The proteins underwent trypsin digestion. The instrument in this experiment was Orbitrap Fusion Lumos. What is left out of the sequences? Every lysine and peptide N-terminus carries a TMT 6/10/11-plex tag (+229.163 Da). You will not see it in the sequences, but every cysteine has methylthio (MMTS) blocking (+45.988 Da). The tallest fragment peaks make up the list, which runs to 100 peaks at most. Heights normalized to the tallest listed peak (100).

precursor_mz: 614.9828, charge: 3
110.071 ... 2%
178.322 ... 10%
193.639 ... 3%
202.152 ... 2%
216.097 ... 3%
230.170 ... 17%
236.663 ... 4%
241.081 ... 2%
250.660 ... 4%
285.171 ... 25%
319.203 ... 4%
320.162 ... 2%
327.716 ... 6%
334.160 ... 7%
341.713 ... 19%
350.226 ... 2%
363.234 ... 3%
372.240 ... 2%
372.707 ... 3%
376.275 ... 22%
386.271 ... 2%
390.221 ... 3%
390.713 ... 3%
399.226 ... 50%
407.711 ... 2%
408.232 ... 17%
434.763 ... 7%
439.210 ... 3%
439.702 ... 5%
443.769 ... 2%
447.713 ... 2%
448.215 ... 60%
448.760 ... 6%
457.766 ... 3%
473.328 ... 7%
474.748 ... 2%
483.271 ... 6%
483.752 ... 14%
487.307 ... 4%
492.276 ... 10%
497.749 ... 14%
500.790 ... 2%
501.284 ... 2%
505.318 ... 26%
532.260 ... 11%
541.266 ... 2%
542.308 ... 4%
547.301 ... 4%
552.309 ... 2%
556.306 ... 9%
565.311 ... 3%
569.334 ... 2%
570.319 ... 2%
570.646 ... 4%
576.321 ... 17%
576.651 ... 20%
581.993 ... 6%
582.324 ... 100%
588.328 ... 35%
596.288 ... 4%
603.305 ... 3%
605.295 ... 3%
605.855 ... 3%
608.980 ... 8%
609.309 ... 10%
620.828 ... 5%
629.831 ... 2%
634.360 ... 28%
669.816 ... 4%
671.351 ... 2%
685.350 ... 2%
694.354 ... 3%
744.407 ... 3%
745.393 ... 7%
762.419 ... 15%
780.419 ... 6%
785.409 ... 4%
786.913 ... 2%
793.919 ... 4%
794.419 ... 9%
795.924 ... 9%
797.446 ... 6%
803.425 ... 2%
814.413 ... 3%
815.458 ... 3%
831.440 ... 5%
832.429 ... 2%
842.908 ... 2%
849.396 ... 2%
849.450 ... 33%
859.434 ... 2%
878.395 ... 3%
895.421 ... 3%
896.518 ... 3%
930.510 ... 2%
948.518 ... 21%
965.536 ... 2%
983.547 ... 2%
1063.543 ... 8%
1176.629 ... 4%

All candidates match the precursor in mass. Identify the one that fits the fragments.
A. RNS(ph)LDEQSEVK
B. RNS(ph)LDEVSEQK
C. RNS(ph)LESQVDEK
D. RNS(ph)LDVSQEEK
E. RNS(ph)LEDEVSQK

RNS(ph)LDVSQEEK, candidate D.

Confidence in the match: 99%
Peak annotations:
ion	m/z
y1	376.275
y2	505.318
y3	634.360
y4	762.419
y5	849.450
y6	948.518
y7	1063.543
y8	1176.629
b1	386.271
b1²⁺	193.639
b2²⁺	250.660
b3²⁺	334.160
b5	895.421
b5²⁺	448.215
b6²⁺	497.749
b7²⁺	541.266
b8²⁺	605.295
b9²⁺	669.816
y2-H2O	487.307
y4-H2O	744.407
y4-NH3	745.393
y4-H2O²⁺	372.707
y5-H2O	831.440
y5-NH3	832.429
y6-H2O	930.510
b3-H3PO4	569.334
b3-H3PO4²⁺	285.171
b4-H3PO4²⁺	341.713
b5-H3PO4	797.446
b5-NH3	878.395
b5-H3PO4²⁺	399.226
b5-H2O²⁺	439.210
b5-NH3²⁺	439.702
b6-H3PO4	896.518
b6-H3PO4²⁺	448.760
b7-H3PO4	983.547
b7-H3PO4²⁺	492.276
b7-H2O²⁺	532.260
b8-H3PO4²⁺	556.306
b8-H2O²⁺	596.288
b9-H3PO4²⁺	620.828
b10-H3PO4²⁺	685.350
prec-H3PO4³⁺	582.324
prec-H2O³⁺	608.980
prec-NH3³⁺	609.309
internal SQ	216.097
whole tag	230.170